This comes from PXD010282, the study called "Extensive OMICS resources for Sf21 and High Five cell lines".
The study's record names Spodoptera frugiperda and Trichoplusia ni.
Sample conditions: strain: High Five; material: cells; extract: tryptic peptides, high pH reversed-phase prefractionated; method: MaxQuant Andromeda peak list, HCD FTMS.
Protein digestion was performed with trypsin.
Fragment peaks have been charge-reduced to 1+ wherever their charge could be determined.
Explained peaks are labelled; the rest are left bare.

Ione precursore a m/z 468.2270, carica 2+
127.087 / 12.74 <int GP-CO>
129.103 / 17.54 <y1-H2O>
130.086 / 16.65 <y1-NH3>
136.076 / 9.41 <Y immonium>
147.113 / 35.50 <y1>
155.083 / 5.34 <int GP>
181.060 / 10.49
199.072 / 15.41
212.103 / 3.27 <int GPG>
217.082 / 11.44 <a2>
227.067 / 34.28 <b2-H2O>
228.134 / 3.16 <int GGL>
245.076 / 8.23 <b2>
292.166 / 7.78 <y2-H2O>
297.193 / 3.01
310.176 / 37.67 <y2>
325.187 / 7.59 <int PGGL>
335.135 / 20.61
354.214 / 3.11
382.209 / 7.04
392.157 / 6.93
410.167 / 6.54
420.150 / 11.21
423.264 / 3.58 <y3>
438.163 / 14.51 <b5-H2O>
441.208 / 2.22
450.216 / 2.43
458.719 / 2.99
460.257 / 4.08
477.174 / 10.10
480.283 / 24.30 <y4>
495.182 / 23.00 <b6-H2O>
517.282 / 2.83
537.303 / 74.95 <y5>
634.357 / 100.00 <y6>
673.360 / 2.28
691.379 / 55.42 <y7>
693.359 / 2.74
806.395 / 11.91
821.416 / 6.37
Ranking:
#1 EDGPGGLYK, probability 99%
PTMs: none
Chemical formula: C41H62N10O15
Monoisotopic mass: 934.4396 Da
Matched intensity: 79%
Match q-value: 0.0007
From protein: Citrate transport protein (LOC113503099, A0A7E5WJ42)
Position in protein: 182-190
Neutral mass: 934.439 Da
Order not shown by the fragments: E1-D2